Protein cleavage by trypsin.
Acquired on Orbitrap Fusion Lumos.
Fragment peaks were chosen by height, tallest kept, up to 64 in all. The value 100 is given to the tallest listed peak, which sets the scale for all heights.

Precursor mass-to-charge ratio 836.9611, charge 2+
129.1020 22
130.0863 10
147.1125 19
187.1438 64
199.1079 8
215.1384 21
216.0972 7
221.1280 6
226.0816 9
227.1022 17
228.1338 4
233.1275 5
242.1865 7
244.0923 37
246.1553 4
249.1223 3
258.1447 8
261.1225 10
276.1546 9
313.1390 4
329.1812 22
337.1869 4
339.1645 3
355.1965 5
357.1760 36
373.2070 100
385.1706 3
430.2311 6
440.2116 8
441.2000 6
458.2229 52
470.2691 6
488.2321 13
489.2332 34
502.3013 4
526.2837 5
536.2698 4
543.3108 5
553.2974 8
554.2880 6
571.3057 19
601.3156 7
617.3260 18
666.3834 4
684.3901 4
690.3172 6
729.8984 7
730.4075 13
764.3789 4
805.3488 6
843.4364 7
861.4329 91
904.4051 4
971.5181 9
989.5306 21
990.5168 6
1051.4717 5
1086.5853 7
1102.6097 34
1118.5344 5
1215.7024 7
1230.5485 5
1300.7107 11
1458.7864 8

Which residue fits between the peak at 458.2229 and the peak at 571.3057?
The separation is 113.0828, consistent with leucine or isoleucine (L/I) at residue mass 113.0841.

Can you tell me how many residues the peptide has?
14 residues.

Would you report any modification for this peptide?
The answer is no.

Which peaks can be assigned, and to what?
129.1020 is y1-H2O, 130.0863 is y1-NH3, 147.1125 is y1, 187.1438 is a2, 199.1079 is PE-CO internal, 215.1384 is b2, 216.0972 is NE-CO internal, 226.0816 is NE-H2O internal, 227.1022 is PE internal, 228.1338 is IN internal, 233.1275 is PY-CO internal, 242.1865 is LK internal, 244.0923 is NE internal, 258.1447 is y2-H2O, 261.1225 is PY internal, 276.1546 is y2, 329.1812 is b3, 339.1645 is INE-H2O internal, 355.1965 is y3-H2O, 357.1760 is INE internal, 373.2070 is y3, 430.2311 is a4, 440.2116 is b4-H2O, 441.2000 is b4-NH3, 458.2229 is b4, 488.2321 is y4, 489.2332 is PYID internal, 502.3013 is LKPY internal, 543.3108 is a5, 553.2974 is b5-H2O, 571.3057 is b5, 601.3156 is y5, 666.3834 is b6-H2O, 684.3901 is b6, 729.8984 is y12²⁺, 764.3789 is y6, 861.4329 is y7, 971.5181 is y8-H2O, 989.5306 is y8, 1102.6097 is y9, 1215.7024 is y10, 1300.7107 is b11, 1458.7864 is y12

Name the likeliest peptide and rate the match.
TINEILKPYIDPEK [99%]

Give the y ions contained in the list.
y1, y2, y3, y4, y5, y6, y7, y8, y9, y10 and y12.

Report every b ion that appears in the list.
b2, b3, b4, b5, b6 and b11.

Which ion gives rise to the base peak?
The annotation at m/z 373.2070 is y3, which stands for the last 3 residues (PEK), charge 1+.